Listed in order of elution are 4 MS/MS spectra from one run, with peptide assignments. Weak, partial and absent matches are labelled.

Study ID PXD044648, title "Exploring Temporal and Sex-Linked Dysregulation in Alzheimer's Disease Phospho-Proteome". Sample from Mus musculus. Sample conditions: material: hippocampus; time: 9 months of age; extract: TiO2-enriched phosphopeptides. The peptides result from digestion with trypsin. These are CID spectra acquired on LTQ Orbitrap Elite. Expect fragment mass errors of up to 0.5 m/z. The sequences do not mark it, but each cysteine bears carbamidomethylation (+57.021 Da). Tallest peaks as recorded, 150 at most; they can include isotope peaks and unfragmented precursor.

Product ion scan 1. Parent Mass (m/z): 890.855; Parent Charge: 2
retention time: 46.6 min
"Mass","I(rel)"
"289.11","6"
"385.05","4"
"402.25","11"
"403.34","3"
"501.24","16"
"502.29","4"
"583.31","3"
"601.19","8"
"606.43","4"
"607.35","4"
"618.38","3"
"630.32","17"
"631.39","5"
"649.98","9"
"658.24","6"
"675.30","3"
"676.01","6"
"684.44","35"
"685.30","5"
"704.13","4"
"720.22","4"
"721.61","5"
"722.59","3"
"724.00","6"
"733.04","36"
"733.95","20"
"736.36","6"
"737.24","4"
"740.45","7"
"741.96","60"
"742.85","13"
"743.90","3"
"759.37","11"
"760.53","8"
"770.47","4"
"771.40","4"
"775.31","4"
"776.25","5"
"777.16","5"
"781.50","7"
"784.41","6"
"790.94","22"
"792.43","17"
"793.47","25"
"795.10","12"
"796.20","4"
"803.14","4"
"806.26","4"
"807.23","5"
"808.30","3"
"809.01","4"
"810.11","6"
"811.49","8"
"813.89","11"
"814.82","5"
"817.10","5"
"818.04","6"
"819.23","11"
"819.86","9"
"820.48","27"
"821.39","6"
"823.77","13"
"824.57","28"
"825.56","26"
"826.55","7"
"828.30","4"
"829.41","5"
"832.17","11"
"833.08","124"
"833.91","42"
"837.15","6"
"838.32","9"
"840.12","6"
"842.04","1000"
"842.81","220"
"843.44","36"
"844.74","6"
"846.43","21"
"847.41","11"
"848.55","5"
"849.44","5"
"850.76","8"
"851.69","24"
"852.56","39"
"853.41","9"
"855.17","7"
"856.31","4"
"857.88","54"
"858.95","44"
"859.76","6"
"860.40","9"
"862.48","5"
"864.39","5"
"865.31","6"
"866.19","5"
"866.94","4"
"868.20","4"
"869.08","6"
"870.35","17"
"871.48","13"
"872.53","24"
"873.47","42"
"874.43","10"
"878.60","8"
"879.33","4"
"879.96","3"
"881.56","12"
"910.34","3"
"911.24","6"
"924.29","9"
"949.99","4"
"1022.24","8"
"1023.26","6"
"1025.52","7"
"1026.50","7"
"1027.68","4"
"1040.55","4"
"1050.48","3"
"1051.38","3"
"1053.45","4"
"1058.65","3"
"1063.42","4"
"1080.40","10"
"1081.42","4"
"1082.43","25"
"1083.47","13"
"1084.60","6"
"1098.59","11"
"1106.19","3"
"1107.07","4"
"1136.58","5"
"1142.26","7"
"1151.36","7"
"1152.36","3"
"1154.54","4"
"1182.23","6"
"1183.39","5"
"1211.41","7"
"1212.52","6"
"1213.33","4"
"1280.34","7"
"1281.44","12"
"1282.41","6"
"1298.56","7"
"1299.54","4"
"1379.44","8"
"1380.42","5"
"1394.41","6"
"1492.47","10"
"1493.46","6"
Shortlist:
1) AEDS[Phospho]SEGHEEEVLGGR - 0.60
2) AEDSS[Phospho]EGHEEEVLGGR - 0.35
Annotated peaks under the best match:
y10: 1082.43
y14^2+: 790.94
y13-H3PO4^2+: 684.44
y14-H3PO4^2+: 741.96
y15-H2O^2+: 846.43
prec-H3PO4^2+: 842.04
y10 iso1: 1083.47

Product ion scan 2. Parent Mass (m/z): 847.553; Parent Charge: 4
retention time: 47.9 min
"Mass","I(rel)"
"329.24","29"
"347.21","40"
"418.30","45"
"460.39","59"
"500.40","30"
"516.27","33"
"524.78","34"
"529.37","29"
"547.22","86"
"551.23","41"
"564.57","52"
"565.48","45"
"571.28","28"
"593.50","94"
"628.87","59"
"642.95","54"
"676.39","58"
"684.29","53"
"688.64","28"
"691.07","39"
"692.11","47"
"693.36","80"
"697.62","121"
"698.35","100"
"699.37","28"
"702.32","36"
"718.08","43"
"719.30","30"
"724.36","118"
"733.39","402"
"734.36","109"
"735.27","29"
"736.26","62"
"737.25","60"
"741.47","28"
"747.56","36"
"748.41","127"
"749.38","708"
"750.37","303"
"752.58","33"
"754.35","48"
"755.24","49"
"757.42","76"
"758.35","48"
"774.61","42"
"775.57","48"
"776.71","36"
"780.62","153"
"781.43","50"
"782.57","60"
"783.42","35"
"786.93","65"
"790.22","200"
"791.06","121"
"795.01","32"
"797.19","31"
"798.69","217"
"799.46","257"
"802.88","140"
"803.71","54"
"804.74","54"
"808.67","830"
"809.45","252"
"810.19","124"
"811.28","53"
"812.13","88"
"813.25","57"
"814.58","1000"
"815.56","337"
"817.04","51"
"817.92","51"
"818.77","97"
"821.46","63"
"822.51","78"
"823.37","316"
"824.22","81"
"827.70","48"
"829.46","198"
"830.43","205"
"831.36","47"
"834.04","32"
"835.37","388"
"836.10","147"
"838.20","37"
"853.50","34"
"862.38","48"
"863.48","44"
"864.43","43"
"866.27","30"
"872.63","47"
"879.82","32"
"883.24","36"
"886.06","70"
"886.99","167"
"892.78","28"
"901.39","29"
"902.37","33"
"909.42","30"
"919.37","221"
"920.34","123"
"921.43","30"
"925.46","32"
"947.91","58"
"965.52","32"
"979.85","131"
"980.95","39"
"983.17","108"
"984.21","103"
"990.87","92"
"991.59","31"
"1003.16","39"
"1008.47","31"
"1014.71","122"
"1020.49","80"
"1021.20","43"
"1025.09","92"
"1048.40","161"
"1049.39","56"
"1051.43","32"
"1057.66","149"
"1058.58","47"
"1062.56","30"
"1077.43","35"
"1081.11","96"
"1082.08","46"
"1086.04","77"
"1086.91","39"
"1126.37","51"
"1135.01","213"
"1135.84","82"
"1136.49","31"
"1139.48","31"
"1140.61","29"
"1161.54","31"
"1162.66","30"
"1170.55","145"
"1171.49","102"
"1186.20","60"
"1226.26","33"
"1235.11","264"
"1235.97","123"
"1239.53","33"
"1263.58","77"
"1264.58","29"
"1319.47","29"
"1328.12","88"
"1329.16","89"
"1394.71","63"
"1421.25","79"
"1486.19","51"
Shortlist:
1) EGSS[Phospho]EKDEGEQEEEEGET[Phospho]EAEGEGEEAEAK - 0.50
2) EGS[Phospho]SEKDEGEQEEEEGET[Phospho]EAEGEGEEAEAK - 0.45
Annotated peaks under the best match:
y3: 347.21
y4: 418.30
y5: 547.22
y6: 676.39
y7: 733.39
y8: 862.38
y9: 919.37
y10: 1048.40
y15^2+: 808.67
y26^3+: 983.17
b6: 698.35
b15^2+: 886.99
b17^2+: 979.85
b19^2+: 1135.01
b20^2+: 1170.55
b21^2+: 1235.11
b23^2+: 1328.12
y15-H2O^2+: 799.46
b16-H3PO4^2+: 866.27
b19-H3PO4^2+: 1086.04
prec-H3PO4^4+: 823.37
b6 iso1: 699.37
y7 iso1: 734.36
y9 iso1: 920.34
y10 iso1: 1049.39

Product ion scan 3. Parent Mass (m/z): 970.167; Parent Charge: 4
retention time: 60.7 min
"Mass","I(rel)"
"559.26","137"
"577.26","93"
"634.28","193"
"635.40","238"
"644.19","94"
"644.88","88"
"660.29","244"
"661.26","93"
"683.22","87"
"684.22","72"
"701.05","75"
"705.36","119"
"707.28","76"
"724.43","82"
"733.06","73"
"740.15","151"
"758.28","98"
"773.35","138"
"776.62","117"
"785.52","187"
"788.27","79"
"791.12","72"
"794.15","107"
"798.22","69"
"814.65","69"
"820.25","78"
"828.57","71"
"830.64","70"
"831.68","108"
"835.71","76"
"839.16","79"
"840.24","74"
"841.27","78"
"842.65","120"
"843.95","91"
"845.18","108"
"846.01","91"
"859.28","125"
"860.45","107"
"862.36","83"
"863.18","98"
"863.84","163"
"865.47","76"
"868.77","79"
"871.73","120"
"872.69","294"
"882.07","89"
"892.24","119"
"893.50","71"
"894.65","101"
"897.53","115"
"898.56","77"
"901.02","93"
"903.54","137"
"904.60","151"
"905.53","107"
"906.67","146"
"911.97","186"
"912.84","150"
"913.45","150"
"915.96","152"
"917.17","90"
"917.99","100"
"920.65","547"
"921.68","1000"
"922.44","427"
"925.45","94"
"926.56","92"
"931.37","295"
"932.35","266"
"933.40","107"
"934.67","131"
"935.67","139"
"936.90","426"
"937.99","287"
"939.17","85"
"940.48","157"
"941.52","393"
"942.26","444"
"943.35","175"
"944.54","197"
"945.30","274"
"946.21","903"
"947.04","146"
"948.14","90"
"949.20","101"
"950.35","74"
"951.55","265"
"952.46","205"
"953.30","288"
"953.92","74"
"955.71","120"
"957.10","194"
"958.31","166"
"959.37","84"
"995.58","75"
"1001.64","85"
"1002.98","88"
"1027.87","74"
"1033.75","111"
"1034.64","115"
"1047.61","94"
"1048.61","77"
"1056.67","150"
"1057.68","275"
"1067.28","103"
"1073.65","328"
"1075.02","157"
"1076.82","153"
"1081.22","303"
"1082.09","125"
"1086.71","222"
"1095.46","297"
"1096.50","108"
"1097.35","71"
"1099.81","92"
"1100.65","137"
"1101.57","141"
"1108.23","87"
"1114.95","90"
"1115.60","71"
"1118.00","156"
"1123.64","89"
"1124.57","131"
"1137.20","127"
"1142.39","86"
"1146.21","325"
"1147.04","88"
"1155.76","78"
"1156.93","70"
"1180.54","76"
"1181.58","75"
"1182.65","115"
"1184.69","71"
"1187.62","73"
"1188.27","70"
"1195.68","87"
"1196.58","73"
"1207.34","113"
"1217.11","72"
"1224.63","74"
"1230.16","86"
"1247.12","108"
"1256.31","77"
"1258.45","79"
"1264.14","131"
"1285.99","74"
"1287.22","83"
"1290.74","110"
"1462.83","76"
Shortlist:
1) SATPATDGSATPATDGSVT[Phospho]PATDGSIT[Phospho]PATDGSVTPATDR - 0.15
2) SATPATDGSATPATDGSVT[Phospho]PATDGSITPATDGSVT[Phospho]PATDR - 0.10
3) SATPATDGSATPATDGSVTPATDGSIT[Phospho]PATDGSVT[Phospho]PATDR - 0.05
4) SATPATDGSATPATDGSVT[Phospho]PATDGSITPATDGS[Phospho]VTPATDR - 0.05
5) something else - 0.65
Annotated peaks under the best match:
y5: 559.26
y6: 660.29
y9: 903.54
y22^2+: 1146.21
y23^2+: 1195.68
b7: 644.19
b9: 788.27
b10: 859.28
y17-H3PO4^2+: 814.65
b24-H3PO4^2+: 1056.67
y6 iso1: 661.26

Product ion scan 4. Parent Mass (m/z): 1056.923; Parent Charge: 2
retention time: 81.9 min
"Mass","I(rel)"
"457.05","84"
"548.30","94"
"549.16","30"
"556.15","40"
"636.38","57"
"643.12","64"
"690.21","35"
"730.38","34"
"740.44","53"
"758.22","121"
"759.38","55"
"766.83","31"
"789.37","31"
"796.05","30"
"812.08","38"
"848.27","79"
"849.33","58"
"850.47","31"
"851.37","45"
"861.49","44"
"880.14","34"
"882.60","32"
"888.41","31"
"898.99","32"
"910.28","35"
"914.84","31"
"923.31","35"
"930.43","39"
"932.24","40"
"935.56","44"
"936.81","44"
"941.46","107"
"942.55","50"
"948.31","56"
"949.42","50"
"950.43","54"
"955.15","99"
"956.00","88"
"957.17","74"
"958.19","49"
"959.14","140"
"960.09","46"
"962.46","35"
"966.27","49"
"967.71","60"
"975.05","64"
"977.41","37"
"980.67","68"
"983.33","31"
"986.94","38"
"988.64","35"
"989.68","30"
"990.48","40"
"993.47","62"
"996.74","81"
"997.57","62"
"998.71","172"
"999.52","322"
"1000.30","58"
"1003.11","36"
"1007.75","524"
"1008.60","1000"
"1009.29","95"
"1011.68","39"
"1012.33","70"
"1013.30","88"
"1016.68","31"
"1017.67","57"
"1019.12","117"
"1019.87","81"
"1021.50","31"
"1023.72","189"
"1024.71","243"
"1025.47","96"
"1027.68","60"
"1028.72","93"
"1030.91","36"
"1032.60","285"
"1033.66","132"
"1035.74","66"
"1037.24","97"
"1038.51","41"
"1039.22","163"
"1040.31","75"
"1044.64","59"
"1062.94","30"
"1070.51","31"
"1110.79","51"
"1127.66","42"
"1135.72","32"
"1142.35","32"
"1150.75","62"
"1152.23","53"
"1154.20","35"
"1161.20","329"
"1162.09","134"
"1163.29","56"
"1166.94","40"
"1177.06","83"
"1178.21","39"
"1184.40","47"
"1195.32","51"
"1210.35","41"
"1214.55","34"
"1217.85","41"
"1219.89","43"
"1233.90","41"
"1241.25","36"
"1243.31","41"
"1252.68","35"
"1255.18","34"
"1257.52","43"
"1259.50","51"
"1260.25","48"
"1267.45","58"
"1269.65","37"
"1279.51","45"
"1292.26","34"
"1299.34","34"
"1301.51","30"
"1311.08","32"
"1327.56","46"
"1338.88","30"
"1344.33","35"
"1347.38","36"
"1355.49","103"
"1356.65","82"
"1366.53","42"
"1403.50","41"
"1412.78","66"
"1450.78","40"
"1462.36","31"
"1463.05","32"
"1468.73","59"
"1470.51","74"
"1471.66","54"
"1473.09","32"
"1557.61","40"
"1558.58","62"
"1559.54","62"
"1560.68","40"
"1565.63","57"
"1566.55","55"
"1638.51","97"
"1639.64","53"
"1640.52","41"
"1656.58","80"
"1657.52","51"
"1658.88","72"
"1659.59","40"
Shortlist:
1) DLYRPLS[Phospho]SDDLDSVGDS[Phospho]V - 0.50
2) DLYRPLSS[Phospho]DDLDSVGDS[Phospho]V - 0.25
3) DLY[Phospho]RPLSSDDLDSVGDS[Phospho]V - 0.10
4) DLYRPLSSDDLDS[Phospho]VGDS[Phospho]V - 0.05
Annotated peaks under the best match:
y4: 457.05
y5: 556.15
y6: 643.12
y7: 758.22
y14: 1565.63
y17^2+: 999.52
b4: 548.30
b8: 1012.33
b12: 1470.51
b13: 1557.61
y9-H3PO4: 888.41
b14-H3PO4: 1558.58
b14-H2O: 1638.51
y12 or b11: 1355.49
prec-H3PO4^2+: 1007.75
b4 iso1: 549.16
y7 iso1: 759.38
b12 iso1: 1471.66
b14-H3PO4 iso1: 1559.54
y14 iso1: 1566.55